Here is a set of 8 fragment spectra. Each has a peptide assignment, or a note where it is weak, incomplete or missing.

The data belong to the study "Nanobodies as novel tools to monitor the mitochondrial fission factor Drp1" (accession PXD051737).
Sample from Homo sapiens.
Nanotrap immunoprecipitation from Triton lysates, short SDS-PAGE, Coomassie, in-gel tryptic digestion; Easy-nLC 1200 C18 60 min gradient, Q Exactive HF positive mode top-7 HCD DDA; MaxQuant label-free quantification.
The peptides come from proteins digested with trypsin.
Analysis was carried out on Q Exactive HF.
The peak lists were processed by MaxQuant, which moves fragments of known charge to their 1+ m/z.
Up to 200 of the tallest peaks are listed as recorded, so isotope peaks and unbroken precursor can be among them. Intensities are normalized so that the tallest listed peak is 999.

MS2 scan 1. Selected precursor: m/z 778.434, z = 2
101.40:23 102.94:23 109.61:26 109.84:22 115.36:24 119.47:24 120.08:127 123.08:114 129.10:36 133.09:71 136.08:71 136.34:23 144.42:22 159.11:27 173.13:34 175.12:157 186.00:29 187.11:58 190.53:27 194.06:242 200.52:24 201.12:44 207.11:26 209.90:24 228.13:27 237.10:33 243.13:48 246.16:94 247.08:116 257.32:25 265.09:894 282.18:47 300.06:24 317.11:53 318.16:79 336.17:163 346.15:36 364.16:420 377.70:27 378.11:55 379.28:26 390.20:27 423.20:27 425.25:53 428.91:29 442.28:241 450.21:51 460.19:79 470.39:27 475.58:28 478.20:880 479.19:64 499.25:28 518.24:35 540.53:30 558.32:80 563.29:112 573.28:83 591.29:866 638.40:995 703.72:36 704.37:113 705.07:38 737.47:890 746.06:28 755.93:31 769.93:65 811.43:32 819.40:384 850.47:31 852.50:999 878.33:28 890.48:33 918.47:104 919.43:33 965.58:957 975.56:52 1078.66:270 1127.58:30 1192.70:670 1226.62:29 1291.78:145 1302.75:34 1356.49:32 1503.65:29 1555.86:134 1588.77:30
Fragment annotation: -
Leading candidate: not identified
Observed mass: 1554.853 Da

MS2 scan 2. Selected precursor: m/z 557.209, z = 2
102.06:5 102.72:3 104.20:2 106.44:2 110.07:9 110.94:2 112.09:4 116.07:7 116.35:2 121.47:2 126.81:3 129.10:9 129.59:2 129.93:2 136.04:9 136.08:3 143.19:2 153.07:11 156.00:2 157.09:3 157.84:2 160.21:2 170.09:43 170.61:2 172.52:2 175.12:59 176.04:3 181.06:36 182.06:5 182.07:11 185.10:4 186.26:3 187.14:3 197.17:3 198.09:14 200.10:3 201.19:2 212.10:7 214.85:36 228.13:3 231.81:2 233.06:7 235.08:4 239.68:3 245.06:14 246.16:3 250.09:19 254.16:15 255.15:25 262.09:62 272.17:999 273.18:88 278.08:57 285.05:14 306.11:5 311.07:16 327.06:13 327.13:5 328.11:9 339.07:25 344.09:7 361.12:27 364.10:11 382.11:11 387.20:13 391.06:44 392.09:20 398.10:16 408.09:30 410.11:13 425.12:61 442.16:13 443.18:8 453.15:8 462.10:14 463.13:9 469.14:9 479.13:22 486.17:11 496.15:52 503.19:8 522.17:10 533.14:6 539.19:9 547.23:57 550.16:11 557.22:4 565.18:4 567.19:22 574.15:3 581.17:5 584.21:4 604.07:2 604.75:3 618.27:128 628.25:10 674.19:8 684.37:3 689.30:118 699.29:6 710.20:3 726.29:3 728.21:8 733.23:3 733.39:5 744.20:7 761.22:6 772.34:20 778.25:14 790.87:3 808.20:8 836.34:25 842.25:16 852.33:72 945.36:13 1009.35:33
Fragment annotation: 175.12 y1, 272.17 y2, 387.20 y3, 547.23 y4, 618.27 y5, 689.30 y6, 852.33 y7, 262.09 b2, 425.12 b3, 496.15 b4, 567.19 b5, 842.25 b7, 254.16 y2-H2O, 255.15 y2-NH3, 198.09 b2-CH4SO, 245.06 b2-NH3, 361.12 b3-CH4SO, 408.09 b3-NH3, 479.13 b4-NH3, 503.19 b5-CH4SO, 550.16 b5-NH3, 710.20 b6-NH3, 778.25 b7-CH4SO, 539.19 a5, 235.08 M(diox)A internal, 306.11 M(diox)AA internal, 311.07 M(ox)M(diox) internal, 382.11 M(ox)M(diox)A internal, 453.15 M(ox)M(diox)AA internal, 112.09 Imm-R-NH3, 273.18 y2 iso1
Leading candidate: NM(ox)M(diox)AAC(cam)DPR - 90%
Theoretical neutral mass: 1112.4049 Da; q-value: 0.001; Observed mass: 1112.403 Da; Residues whose order the peaks leave open: N1-M2

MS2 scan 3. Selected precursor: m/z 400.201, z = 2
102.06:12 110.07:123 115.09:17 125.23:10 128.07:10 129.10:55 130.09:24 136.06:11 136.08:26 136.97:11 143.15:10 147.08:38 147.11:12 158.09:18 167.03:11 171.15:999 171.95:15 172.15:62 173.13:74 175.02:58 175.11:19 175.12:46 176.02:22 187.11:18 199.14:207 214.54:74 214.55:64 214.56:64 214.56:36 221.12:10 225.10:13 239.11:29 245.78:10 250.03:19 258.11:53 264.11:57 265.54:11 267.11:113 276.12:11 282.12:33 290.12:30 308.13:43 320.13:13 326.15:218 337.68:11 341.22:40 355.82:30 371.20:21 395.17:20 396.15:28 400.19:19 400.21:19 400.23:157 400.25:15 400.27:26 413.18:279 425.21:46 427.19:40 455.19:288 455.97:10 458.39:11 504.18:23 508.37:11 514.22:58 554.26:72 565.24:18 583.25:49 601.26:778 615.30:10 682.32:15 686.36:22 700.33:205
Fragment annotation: 147.08 y1, 276.12 y2, 413.18 y3, 514.22 y4, 601.26 y5, 700.33 y6, 199.14 b2, 258.11 y2-H2O, 395.17 y3-H2O, 396.15 y3-NH3, 583.25 y5-H2O, 682.32 y6-H2O, 171.15 a2, 187.11 VS internal, 239.11 TH internal, 267.11 HE internal, 308.13 STH-H2O internal, 326.15 STH internal, 425.21 VSTH internal, 455.19 STHE internal, 102.06 Imm-E, 110.07 Imm-H, 172.15 a2 iso1
Leading candidate: VVSTHEQ - 99%
Theoretical neutral mass: 798.3872 Da; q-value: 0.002; Observed mass: 798.387 Da; Cleavage: one end was not made by the enzyme; Residues whose order the peaks leave open: none

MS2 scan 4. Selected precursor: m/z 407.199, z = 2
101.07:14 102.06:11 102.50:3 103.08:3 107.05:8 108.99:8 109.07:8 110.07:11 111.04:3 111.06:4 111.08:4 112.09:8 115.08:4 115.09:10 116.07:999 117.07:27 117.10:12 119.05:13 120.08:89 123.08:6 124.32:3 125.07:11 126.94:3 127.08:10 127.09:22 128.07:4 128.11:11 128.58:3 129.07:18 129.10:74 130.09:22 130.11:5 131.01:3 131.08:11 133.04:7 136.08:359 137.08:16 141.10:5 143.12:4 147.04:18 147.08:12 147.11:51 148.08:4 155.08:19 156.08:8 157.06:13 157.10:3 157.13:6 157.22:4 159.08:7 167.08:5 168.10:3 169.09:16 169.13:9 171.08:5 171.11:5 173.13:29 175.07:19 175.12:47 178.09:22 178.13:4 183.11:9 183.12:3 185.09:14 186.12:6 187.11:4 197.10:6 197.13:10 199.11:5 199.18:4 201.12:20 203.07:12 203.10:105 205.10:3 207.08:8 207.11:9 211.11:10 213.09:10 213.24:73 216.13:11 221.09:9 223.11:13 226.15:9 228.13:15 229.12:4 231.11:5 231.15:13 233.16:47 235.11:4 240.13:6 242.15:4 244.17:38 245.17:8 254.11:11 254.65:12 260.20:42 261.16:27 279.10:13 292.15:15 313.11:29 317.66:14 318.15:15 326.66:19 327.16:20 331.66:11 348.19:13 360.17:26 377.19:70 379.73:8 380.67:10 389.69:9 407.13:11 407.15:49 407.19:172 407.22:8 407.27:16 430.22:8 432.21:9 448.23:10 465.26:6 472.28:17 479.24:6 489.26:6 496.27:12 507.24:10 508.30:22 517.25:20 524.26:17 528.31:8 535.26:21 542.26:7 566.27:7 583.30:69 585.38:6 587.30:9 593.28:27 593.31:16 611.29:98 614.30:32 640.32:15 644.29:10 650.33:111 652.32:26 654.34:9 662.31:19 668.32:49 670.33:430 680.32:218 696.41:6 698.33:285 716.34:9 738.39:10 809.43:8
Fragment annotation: 116.07 y1, 203.10 y2, 593.31 y5, 650.33 y6, 221.09 b2, 377.19 b3, 524.26 b4, 611.29 b5, 698.33 b6, 185.09 y2-H2O, 360.17 b3-NH3, 507.24 b4-NH3, 593.28 b5-H2O, 680.32 b6-H2O, 496.27 a4, 583.30 a5, 670.33 a6, 147.08 SS-CO internal, 157.06 SS-H2O internal, 175.07 SS internal, 207.11 FS-CO internal, 235.11 FS internal, 448.23 GRFS internal, 112.09 Imm-R-NH3, 120.08 Imm-F, 136.08 Imm-Y, 117.07 y1 iso1, 137.08 Imm-Y iso1
Leading candidate: YGRFSSP - 99%
Theoretical neutral mass: 812.3817 Da; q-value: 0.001; Observed mass: 812.383 Da; Cleavage: one end was not made by the enzyme; Residues whose order the peaks leave open: none

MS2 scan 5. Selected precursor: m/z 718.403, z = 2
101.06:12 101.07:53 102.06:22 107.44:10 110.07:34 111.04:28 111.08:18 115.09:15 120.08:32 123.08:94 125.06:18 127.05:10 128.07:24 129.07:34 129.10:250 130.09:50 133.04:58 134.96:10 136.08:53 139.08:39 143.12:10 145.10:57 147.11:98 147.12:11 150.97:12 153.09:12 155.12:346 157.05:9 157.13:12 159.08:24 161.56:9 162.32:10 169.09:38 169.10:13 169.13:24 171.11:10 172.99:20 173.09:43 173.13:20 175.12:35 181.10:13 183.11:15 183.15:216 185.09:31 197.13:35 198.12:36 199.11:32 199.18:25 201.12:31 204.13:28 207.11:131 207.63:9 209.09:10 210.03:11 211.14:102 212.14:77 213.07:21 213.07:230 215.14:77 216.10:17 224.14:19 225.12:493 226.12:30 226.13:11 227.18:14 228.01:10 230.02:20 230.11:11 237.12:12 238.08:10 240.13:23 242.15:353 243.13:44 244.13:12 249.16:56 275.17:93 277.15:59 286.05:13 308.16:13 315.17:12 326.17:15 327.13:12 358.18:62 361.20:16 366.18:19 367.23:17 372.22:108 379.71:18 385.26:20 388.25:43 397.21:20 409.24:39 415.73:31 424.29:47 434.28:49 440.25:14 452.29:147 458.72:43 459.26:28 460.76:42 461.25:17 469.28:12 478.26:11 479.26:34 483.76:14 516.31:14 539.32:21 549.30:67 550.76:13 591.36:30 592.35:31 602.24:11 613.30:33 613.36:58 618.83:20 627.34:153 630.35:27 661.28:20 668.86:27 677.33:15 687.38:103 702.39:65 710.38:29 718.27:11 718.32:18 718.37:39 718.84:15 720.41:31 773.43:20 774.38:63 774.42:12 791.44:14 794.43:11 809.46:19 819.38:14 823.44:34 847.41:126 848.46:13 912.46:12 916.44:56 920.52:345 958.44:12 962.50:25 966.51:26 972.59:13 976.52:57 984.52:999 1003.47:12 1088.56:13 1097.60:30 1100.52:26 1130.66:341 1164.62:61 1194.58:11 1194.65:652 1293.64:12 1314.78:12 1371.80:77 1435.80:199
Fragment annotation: 147.11 y1, 275.17 y2, 372.22 y3, 459.26 y4, 627.34 y6, 774.38 y7, 984.52 y9, 1097.60 y10, 549.30 y10(2+), 1194.65 y11, 242.15 b2, 452.29 b4, 809.46 b7, 129.10 y1-H2O, 130.09 y1-NH3, 710.38 y7-CH4SO, 920.52 y9-CH4SO, 966.51 y9-H2O, 483.76 y9-H2O(2+), 1130.66 y11-CH4SO, 224.14 b2-H2O, 225.12 b2-NH3, 434.28 b4-H2O, 791.44 b7-H2O, 424.29 a4, 1435.80 p, 159.08 AS internal, 169.10 PA internal, 183.15 PI-CO internal, 185.09 SP internal, 198.12 PQ-CO internal, 211.14 PI internal, 226.12 PQ internal, 358.18 PIM(ox) internal, 613.30 PIM(ox)PAS internal, 101.07 Imm-Q, 226.13 b2-NH3 iso1
Leading candidate: (+26)-SKPIPIM(ox)PASPQK - 70%; alternatively another sequence or form - 30%
Observed mass: 1434.791 Da

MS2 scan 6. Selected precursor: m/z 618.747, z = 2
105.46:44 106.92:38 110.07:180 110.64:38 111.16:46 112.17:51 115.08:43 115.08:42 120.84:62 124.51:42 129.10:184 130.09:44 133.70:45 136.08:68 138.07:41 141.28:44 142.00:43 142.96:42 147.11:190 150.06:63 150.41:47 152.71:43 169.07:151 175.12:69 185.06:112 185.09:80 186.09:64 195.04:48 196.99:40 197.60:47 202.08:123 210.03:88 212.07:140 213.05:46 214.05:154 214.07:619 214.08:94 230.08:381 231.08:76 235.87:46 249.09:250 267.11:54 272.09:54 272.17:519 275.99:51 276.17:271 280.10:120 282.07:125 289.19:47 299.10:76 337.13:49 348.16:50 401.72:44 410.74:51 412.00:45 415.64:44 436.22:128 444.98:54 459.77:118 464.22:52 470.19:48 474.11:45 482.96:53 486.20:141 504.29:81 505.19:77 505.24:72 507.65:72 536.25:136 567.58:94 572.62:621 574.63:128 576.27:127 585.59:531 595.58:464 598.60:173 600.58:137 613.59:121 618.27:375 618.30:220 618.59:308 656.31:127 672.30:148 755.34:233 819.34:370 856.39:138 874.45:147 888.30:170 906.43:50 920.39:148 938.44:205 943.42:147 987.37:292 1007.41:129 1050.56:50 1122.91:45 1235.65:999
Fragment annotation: 147.11 y1, 289.19 y3, 436.22 y4, 656.31 y6, 819.34 y7, 920.39 y8, 1007.41 y9, 230.08 b2, 129.10 y1-H2O, 130.09 y1-NH3, 755.34 y7-CH4SO, 856.39 y8-CH4SO, 943.42 y9-CH4SO, 212.07 b2-H2O, 213.05 b2-NH3, 299.10 b3-H2O, 202.08 a2, 136.08 Imm-Y, 231.08 b2 iso1
Leading candidate: DNSTM(diox)GYM(ox)AAK - 90%
Theoretical neutral mass: 1235.4798 Da; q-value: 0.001; Observed mass: 1235.479 Da; Residues whose order the peaks leave open: D1-N2, G6-Y7

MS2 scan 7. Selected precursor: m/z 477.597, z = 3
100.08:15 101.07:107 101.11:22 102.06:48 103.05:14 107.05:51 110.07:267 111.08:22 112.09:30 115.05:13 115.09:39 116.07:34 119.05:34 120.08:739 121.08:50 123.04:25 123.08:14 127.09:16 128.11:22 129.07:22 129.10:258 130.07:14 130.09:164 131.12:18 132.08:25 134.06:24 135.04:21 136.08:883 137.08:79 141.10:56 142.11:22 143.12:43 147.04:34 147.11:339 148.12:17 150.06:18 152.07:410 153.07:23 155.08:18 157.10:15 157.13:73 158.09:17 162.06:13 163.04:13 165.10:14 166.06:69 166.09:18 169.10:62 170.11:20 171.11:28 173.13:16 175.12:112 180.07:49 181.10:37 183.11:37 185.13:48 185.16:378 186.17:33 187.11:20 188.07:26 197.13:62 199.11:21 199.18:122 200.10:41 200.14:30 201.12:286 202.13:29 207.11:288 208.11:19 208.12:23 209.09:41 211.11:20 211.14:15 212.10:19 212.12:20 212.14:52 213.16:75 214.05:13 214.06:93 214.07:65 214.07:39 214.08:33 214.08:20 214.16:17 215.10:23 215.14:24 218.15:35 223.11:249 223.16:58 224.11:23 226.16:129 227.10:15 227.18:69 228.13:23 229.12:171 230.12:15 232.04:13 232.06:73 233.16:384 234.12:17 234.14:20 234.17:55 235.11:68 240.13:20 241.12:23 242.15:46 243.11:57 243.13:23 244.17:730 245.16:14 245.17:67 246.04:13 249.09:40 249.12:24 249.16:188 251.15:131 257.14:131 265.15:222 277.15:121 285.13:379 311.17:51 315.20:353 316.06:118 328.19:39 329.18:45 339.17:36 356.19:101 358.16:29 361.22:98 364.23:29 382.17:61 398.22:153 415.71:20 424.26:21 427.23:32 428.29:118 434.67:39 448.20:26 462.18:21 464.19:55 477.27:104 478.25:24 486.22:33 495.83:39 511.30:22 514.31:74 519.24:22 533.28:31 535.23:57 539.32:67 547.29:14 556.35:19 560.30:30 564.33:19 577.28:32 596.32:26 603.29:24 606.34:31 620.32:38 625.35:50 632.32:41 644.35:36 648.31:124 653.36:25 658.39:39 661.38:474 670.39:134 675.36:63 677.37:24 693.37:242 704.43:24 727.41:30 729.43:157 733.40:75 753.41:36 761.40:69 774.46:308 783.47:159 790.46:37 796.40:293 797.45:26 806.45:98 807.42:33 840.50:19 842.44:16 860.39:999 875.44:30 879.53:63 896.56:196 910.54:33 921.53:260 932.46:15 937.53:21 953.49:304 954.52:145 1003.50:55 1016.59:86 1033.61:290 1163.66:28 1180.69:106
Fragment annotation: 147.11 y1, 244.17 y2, 315.20 y3, 428.29 y4, 556.35 y5, 670.39 y6, 783.47 y7, 896.56 y8, 235.11 b2, 382.17 b3, 535.23 b4, 648.31 b5, 761.40 b6, 875.44 b7, 1003.50 b8, 129.10 y1-H2O, 130.09 y1-NH3, 226.16 y2-H2O, 539.32 y5-NH3, 653.36 y6-NH3, 879.53 y8-NH3, 207.11 a2, 620.32 a5, 733.40 a6, 356.19 LNQ internal, 427.23 NQIA internal, 464.19 YFH(ox) internal, 577.28 YFH(ox)L internal, 101.07 Imm-Q, 101.11 Imm-K, 110.07 Imm-H, 120.08 Imm-F, 136.08 Imm-Y, 111.08 Imm-H iso1, 121.08 Imm-F iso1, 137.08 Imm-Y iso1, 148.12 y1 iso1, 208.12 a2 iso1, 245.17 y2 iso1
Leading candidate: AYFH(ox)LLNQIAPK - 70%; alternatively another sequence or form - 30%
Observed mass: 1429.769 Da

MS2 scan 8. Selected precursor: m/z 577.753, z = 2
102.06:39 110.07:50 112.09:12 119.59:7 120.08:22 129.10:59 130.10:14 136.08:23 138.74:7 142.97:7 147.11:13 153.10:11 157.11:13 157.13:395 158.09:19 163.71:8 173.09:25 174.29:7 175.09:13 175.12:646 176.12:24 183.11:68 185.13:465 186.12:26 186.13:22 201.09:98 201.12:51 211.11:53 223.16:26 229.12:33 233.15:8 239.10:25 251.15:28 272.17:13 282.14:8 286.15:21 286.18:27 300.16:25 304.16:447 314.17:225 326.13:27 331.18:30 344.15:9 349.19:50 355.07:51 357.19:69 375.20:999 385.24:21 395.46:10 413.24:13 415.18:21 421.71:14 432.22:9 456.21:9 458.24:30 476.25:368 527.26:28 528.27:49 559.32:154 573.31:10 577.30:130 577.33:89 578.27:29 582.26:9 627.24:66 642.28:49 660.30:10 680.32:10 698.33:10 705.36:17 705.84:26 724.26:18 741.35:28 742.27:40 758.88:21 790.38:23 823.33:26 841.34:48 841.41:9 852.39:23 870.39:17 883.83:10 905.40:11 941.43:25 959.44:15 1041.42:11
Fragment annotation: 175.12 y1, 304.16 y2, 375.20 y3, 476.25 y4, 627.24 y5, 742.27 y6, 841.34 y7, 1041.42 y9, 185.13 b2, 314.17 b3, 413.24 b4, 528.27 b5, 157.11 y1-H2O, 158.09 y1-NH3, 286.15 y2-H2O, 357.19 y3-H2O, 458.24 y4-H2O, 724.26 y6-H2O, 823.33 y7-H2O, 157.13 a2, 286.18 a3, 385.24 a4, 173.09 TA internal, 201.09 AE internal, 201.12 EV-CO internal, 211.11 EV-H2O internal, 229.12 EV internal, 282.14 AEV-H2O internal, 300.16 AEV internal, 326.13 EVD-H2O internal, 344.15 EVD internal, 415.18 AEVD internal, 102.06 Imm-E, 112.09 Imm-R-NH3, 176.12 y1 iso1, 186.13 b2 iso1
Leading candidate: IAEVDC(triox)TAER - 90%
Theoretical neutral mass: 1153.4921 Da; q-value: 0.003; Observed mass: 1153.491 Da; Residues whose order the peaks leave open: none